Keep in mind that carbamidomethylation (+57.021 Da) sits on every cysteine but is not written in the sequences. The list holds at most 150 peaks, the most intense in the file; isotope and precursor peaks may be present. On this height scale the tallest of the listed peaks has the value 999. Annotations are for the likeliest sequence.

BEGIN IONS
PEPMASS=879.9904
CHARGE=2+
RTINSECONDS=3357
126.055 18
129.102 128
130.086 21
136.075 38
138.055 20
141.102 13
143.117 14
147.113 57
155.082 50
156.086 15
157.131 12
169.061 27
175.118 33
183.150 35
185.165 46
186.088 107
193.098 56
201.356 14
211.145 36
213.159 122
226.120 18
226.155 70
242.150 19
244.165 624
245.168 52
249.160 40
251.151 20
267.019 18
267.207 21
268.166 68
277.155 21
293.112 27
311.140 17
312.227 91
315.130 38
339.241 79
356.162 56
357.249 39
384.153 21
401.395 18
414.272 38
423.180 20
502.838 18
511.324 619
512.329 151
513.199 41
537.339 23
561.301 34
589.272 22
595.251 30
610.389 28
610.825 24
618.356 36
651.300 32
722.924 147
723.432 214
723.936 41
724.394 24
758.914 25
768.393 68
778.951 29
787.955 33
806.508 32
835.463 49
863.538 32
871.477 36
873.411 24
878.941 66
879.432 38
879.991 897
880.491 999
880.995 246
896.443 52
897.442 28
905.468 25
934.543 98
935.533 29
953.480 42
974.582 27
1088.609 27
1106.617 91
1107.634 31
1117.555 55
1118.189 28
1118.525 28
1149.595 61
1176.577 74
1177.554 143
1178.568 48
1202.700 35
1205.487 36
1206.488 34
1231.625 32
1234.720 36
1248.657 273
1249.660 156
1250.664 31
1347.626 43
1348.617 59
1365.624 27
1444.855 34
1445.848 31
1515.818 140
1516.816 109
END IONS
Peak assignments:
* 147.11 = y1+ +K
* 244.17 = y2+ +P
* 357.25 = y3+ +L
* 414.27 = y4+ +G
* 511.32 = y5+ +P
* 610.39 = y6+ +V
* 806.51 = y8+ +PV
* 863.54 = y9+ +G
* 1106.62 = y11+ +DQ
* 1234.72 = y12+ +K
* 1444.86 = y14+ +PL
* 722.92 = y14++
* 186.09 = b2+ +GQ
* 315.13 = b3+ +E
* 768.39 = b7+
* 896.44 = b8+ +Q
* 953.48 = b9+ +G
* 1149.60 = b11+ +PV
* 1248.66 = b12+ +V
* 1515.82 = b15+ +PGL
* 129.10 = y1-H2O+
* 130.09 = y1-NH3+
* 226.16 = y2-H2O+
* 339.24 = y3-H2O+
* 974.58 = y10-NH3+
* 1088.61 = y11-H2O+
* 169.06 = b2-NH3+
* 1231.63 = b12-NH3+
* 871.48 = parent-NH3++
* 879.99 = parent++
* 155.08 = internal GP
* 183.15 = internal PL-CO
* 211.15 = internal PL
* 268.17 = internal PGL
* 156.09 = internal GP 13C
* 245.17 = y2+ 13C
* 512.33 = y5+ 13C
* 723.43 = y14++ 13C
* 723.94 = y14++ 13C2
* 880.49 = parent++ 13C
* 881.00 = parent++ 13C2
* 897.44 = b8+ 13C
* 1249.66 = b12+ 13C
* 1250.66 = b12+ 13C2
* 1445.85 = y14+ 13C
* 1516.82 = b15+ 13C
Match: GQEPLKDQGPVVPGLPK (very high)
Mods: none | Calculated monoisotopic mass: 1757.9676 Da

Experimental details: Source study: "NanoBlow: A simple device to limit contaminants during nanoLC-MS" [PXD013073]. Origin (species): Mus musculus. Sample details: material: brain tryptic digest; dose: 100 ng peptide injected. The digesting enzyme was trypsin. Instrument: Q Exactive, HCD.